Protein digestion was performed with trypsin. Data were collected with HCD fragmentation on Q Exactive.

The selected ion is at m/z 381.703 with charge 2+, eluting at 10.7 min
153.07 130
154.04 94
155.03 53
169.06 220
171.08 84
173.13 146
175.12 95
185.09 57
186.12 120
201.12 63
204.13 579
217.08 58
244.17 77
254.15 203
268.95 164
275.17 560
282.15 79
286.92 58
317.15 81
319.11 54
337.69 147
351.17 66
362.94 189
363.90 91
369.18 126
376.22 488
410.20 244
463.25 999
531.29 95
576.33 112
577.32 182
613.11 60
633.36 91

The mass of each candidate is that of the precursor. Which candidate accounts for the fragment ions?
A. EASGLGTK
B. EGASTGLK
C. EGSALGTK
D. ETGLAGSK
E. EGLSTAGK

Pick E, EGLSTAGK. Number of matched b and y ions: 1 for A, 2 for B, 2 for C, 1 for D and 6 for E.

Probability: 0.99
Fragment annotation: 169.06 is b2-H2O | 173.13 is LS-CO internal | 186.12 is y2-H2O | 201.12 is LS internal | 204.13 is y2 | 275.17 is y3 | 282.15 is b3-H2O | 317.15 is STAG internal | 369.18 is b4-H2O | 376.22 is y4 | 463.25 is y5 | 576.33 is y6 | 633.36 is y7